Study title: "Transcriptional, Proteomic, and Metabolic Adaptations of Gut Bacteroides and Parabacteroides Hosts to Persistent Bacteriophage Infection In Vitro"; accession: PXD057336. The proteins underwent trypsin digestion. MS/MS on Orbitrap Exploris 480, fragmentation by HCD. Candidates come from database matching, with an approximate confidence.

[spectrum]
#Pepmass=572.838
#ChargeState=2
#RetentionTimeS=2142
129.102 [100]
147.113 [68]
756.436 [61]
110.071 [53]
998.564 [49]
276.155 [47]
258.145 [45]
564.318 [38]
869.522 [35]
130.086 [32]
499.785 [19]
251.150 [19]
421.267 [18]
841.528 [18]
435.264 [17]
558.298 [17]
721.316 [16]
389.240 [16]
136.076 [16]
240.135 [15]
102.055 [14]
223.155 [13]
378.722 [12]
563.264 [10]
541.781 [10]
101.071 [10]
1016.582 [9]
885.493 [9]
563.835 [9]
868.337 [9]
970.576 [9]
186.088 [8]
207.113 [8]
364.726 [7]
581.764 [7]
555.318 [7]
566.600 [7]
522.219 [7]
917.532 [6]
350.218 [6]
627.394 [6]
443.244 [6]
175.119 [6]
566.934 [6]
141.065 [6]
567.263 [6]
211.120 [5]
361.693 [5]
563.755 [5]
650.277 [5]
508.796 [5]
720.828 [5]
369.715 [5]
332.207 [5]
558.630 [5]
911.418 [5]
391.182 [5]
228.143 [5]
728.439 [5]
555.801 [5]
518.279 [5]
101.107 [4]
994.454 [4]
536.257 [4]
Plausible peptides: {"ARKASLEIEK": 0.75, "ARKASLELEK": 0.25}
Measured neutral mass: 1143.661 Da
Ion assignments, assuming the first: y(1) (147.113), y(2) (276.155), y(3) (389.240), y(4) (518.279), y(8) (917.532), b(2) (228.143), b(6) (627.394), b(7) (756.436), b(7)^2 (378.722), b(8) (869.522), b(8)^2 (435.264), b(9) (998.564), b(9)^2 (499.785), y(1)-H2O (129.102), y(1)-NH3 (130.086), y(2)-H2O (258.145), b(2)-NH3 (211.120), b(7)-H2O^2 (369.715), a(7) (728.439), a(8) (841.528), parent-H2O^2 (563.835), imm. K (101.107), imm. E (102.055)
Likely also present: HLVKEDGSQAQMDEK, 3+, precursor 572.27. Ions: b(2) (251.150), b(3) (350.218), y(3) (391.182), y(5) (650.277), y(6) (721.316)